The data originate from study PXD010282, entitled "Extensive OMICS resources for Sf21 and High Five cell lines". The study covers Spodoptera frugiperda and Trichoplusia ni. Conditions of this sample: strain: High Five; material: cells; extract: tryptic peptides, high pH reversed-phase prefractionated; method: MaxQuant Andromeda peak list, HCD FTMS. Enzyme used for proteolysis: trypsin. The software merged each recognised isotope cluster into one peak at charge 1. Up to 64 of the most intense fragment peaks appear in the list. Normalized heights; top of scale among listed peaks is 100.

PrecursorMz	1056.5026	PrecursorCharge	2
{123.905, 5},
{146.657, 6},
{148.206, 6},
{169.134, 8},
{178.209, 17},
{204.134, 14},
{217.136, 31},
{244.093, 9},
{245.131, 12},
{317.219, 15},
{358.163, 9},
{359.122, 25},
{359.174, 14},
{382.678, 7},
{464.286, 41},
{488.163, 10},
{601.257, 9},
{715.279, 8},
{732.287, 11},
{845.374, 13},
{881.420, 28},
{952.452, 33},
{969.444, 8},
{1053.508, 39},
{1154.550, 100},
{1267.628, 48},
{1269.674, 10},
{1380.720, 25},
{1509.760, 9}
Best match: IMNEDELLTTAC[+57.0215]EQFLGK (confident)
Elemental formula: C90H146N22O32S2
Share of listed intensity explained: 85%
Backbone bonds with an ion: 12 of 17
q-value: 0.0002
Measured neutral mass: 2110.991 Da
Order not shown by the fragments: I1-M2, E4-D5, C12-Q14, G17-K18
Peak identities:
204.134: y2
317.219: y3
464.286: y4
881.420: y7
952.452: y8
1053.508: y9
1154.550: y10
1267.628: y11
1380.720: y12
1509.760: y13
245.131: b2
359.174: b3
732.287: b6
845.374: b7
217.136: a2
244.093: internal NE
358.163: internal DEL
359.122: internal NED
488.163: internal NEDE